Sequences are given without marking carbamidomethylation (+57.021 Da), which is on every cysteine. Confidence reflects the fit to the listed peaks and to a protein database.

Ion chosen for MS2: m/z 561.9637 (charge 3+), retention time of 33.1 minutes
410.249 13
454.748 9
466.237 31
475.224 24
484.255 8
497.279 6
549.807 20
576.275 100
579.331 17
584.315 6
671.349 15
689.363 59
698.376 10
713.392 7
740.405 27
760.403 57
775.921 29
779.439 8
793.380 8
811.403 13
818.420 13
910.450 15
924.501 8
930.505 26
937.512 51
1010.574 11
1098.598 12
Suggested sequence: GAQLSEPAGLAITENGR (90%)
PTMs: none
Monoisotopic mass: 1682.8588 Da
Mass error: +6.2 ppm
Intensity explained: 57%
Bond coverage: 7 of 16
Measured neutral mass: 1682.869 Da
Stretches of unproven order: G1-E6, P7-A8, E14-R17
Explained peaks:
- 576.275: y5
- 689.363: y6
- 760.403: y7
- 930.505: y9
- 475.224: y4
- 549.807: y11 2+
- 671.349: y6-H2O
- 811.403: b9
- 1098.598: y11
- 793.380: b9-H2O
- 924.501: b10

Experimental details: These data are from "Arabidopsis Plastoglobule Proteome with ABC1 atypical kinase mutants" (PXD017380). Derived from Arabidopsis thaliana. Protease for the digest: trypsin. The spectra were recorded on Q Exactive.